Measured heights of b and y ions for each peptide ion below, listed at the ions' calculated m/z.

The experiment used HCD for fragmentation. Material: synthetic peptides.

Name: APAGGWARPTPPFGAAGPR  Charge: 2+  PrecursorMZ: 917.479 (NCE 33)
169.097  5 [b2]
175.119  5 [y1]
240.134  5 [b3]
272.172  6 [y2]
297.156  5 [b4]
540.257  13 [b6]
611.294  13 [b7]
682.349  5 [b14++]
717.867  4 [b15++]
753.386  13 [b16++]
767.395  35 [b8]
797.916  4 [y16++]
833.434  5 [y17++]
869.463  31 [y9]
965.495  17 [b10]
970.510  5 [y10]
1067.563  100 [y11]
1306.669  5 [b13]
1434.728  12 [b15]
1505.765  12 [b16]
1562.786  7 [b17]

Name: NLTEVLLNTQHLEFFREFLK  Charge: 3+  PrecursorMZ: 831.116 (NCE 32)
147.113  18 [y1]
228.134  46 [b2]
260.197  6 [y2]
329.182  14 [b3]
458.225  6 [b4]
557.293  6 [b5]
670.377  6 [b6]
683.369  7 [y10++]
797.922  11 [y12++]
839.477  9 [y6]
854.944  35 [y13++]
911.486  57 [y14++]
968.028  71 [y15++]
986.546  13 [y7]
1017.562  57 [y16++]
1082.083  46 [y17++]
1115.588  26 [y8]
1116.576  12 [b18++]
1132.607  100 [y18++]
1228.672  14 [y9]
1365.731  21 [y10]
1493.790  6 [y11]
1594.838  5 [y12]
1821.965  5 [y14]

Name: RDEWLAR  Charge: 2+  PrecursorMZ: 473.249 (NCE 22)
175.119  88 [y1]
246.156  4 [y2]
272.135  39 [b2]
350.674  4 [b5++]
401.178  44 [b3]
545.319  40 [y4]
587.257  5 [b4]
674.362  39 [y5]
700.341  37 [b5]
771.378  100 [b6]
789.389  28 [y6]

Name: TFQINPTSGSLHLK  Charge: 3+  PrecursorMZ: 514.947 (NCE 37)
147.113  28 [y1]
249.123  35 [b2]
260.197  16 [y2]
377.182  44 [b3]
397.256  33 [y3]
470.267  17 [y9++]
490.266  14 [b4]
510.340  5 [y4]
597.372  5 [y5]
604.309  13 [b5]
654.393  32 [y6]
741.425  100 [y7]
842.473  31 [y8]
939.526  38 [y9]
1053.569  13 [y10]

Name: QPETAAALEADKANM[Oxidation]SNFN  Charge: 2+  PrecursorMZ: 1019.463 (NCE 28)
133.061  27 [y1]
226.119  31 [b2]
280.129  100 [y2]
355.161  68 [b3]
394.172  29 [y3]
481.204  15 [y4]
527.246  19 [b5]
564.243  20 [y10++]
598.283  34 [b6]
628.240  18 [y5]
669.320  39 [b7]
782.404  21 [b8]
813.320  11 [y7]
911.447  13 [b9]
941.415  48 [y8]
953.436  12 [b18++]
982.484  9 [b10]
1056.442  43 [y9]
1097.511  14 [b11]
1127.479  71 [y10]
1256.521  76 [y11]
1369.605  68 [y12]
1440.642  57 [y13]
1511.679  48 [y14]
1582.717  10 [y15]
1683.764  11 [y16]

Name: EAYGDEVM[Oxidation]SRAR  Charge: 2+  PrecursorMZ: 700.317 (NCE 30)
201.087  23 [b2]
246.156  13 [y2]
364.150  4 [b3]
368.200  11 [y6++]
402.257  3 [y3]
432.721  100 [y7++]
489.289  8 [y4]
536.199  10 [b5]
600.277  21 [y10++]
635.796  48 [y11++]
665.241  10 [b6]
735.393  4 [y6]
864.436  4 [y7]
1225.515  4 [b11]

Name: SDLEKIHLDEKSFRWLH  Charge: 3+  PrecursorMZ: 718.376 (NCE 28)
156.077  100 [y1]
203.066  6 [b2]
316.150  9 [b3]
445.193  4 [b4]
487.272  5 [y7++]
526.275  4 [b9++]
551.793  16 [y8++]
609.307  5 [y9++]
654.843  6 [b11++]
665.849  5 [y10++]
686.372  5 [b6]
734.378  19 [y11++]
758.410  5 [y5]
790.920  13 [y12++]
845.442  10 [y6]
854.968  13 [y13++]
919.489  7 [y14++]
999.526  28 [b16++]
1051.542  6 [b9]

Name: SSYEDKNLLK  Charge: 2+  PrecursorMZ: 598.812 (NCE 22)
147.113  49 [y1]
175.071  11 [b2]
260.197  18 [y2]
338.135  6 [b3]
373.281  4 [y3]
430.248  3 [y7++]
467.177  8 [b4]
469.217  4 [b8++]
487.324  10 [y4]
511.779  100 [y8++]
525.759  3 [b9++]
555.295  27 [y9++]
582.204  17 [b5]
615.419  26 [y5]
710.299  4 [b6]
730.446  23 [y6]
824.342  7 [b7]
859.488  27 [y7]
937.426  26 [b8]
1022.552  18 [y8]
1050.510  45 [b9]

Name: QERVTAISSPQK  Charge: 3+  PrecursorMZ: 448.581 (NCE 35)
147.113  31 [y1]
275.171  9 [y2]
307.666  5 [b5++]
343.185  5 [b6++]
372.224  100 [y3]
414.210  9 [b3]
443.243  5 [b8++]
459.256  28 [y4]
513.278  11 [b4]
546.288  90 [y5]
608.338  5 [y11++]
614.326  16 [b5]
659.372  22 [y6]
685.363  71 [b6]
730.409  14 [y7]
798.447  6 [b7]